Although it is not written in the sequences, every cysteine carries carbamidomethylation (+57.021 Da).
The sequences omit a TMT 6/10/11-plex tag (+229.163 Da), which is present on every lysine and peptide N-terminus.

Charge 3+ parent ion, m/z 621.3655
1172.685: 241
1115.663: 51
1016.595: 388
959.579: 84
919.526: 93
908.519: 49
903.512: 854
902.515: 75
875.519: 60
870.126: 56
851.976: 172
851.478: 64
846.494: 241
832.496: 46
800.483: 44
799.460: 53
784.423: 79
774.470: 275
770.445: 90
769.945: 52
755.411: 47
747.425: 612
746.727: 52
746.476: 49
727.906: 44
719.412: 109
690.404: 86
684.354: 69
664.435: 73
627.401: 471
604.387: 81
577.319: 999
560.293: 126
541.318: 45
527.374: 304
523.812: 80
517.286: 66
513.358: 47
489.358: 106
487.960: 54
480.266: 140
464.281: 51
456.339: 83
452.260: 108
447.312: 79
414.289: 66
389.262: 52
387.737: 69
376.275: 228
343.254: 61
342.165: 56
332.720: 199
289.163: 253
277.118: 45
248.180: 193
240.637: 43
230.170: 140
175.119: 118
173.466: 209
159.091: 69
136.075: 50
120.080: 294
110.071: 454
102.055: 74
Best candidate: LLGNFQ(deam)LVGIPPAHR
Confidence in the match: firm, 99%
Mods: deamidation on Q6
Elemental formula: C84[13C]4H141N22[15N]O21
Calculated mass: 1861.0777 Da
Intensity explained: 64%
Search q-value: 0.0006
Source protein: Iron-sulfur cluster biogenesis chaperone, mitochondrial (CTHT_0033740, G0S5V3)
Position in protein: 487-501
Neutral mass: 1861.075 Da
Fragment assignments: {"110.07": "immonium H", "120.08": "immonium F", "175.12": "y1", "230.17": "whole tag", "240.64": "y4²⁺", "277.12": "FQ(deam) internal", "289.16": "y5²⁺", "343.25": "b1", "456.34": "b2", "480.27": "y4", "513.36": "b3", "560.29": "y5-NH3", "577.32": "y5", "627.40": "b4", "690.40": "y6", "746.48": "a5", "747.43": "y7", "774.47": "b5", "846.49": "y8", "875.52": "a6", "903.51": "b6", "959.58": "y9", "1016.60": "b7", "1115.66": "b8", "1172.69": "b9"}

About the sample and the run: The specimen is from Thermochaetoides thermophila. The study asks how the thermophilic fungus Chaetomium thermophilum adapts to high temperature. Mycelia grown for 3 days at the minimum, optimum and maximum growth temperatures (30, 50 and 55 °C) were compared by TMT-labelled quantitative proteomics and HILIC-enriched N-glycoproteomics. The proteins were cleaved with trypsin. Spectra were recorded on Q Exactive Plus using HCD fragmentation.